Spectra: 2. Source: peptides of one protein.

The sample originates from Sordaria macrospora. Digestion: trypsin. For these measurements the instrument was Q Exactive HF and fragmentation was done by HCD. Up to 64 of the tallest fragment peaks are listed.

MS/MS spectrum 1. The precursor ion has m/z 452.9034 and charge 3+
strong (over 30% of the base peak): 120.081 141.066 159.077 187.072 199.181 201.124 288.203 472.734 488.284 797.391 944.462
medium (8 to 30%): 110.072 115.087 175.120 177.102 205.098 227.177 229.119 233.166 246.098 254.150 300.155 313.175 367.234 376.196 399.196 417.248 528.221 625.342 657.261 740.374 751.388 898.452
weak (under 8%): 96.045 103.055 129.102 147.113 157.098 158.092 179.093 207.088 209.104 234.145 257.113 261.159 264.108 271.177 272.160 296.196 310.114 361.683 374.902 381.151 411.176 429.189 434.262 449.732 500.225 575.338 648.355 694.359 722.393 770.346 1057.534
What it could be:
#1 ADLIFGS[Formyl]HAELR (probable)
Annotation: imm(F) (120.08) | y7 (797.39) | y8 (944.46) | y2 (288.20) | y4 (488.28) | int LI-28 (199.18) | b2 (187.07) | int DL-28 (201.12) | y8^2+ (472.73) | a2 (159.08) | y1 (175.12) | imm(H) (110.07) | b3 (300.16) | int IF-28 (233.17) | y3 (417.25) | int DL (229.12) | y5 (625.34) | y6 (740.37) | y5^2+ (313.18) | y7^2+ (399.20) | int FG (205.10) | int FG-28 (177.10) | int LI (227.18) | y1-17 (158.09) | y2-17 (271.18) | a3 (272.16) | int GS[Formyl]H (310.11) | int GS[Formyl]HA (381.15) | int HA (209.10) | int IF (261.16) | y6-18^2+ (361.68)

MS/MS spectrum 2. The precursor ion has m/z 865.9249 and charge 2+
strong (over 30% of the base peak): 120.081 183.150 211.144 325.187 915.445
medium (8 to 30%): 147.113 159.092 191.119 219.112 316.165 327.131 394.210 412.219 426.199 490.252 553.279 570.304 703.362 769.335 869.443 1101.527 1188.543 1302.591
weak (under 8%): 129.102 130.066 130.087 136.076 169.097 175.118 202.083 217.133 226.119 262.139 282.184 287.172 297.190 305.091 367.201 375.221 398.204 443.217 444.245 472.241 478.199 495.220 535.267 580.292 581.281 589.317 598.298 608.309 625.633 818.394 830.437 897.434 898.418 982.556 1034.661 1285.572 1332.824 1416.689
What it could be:
#1 FAPLNSWPDNVS[Formyl]LDK (probable)
Annotation: y8 (915.45) | int PL-28 (183.15) | int PLN (325.19) | int PL (211.14) | imm(F) (120.08) | y11 (1302.59) | y9 (1101.53) | int PLNS (412.22) | y10 (1188.54) | y4 (490.25) | y6 (703.36) | imm(W) (159.09) | int PDNV (426.20) | int PDN (327.13) | b2 (219.11) | a2 (191.12) | b3 (316.17) | y1 (147.11) | y1-18 (129.10) | y7 (818.39) | y8-17 (898.42) | y2 (262.14) | y1-17 (130.09) | int AP (169.10) | y8-18 (897.43) | y5 (589.32) | int NS (202.08) | int PLNSW (598.30) | y4-18 (472.24) | y11-17 (1285.57) | y3 (375.22)

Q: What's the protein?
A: Catalase-peroxidase (katG, A0A8S8ZXI8).

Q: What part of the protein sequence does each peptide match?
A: FAPLNSWPDNVSLDK (112-126), ADLIFGSHAELR (659-670).

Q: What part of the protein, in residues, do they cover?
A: 27 of 716 residues covered (4%).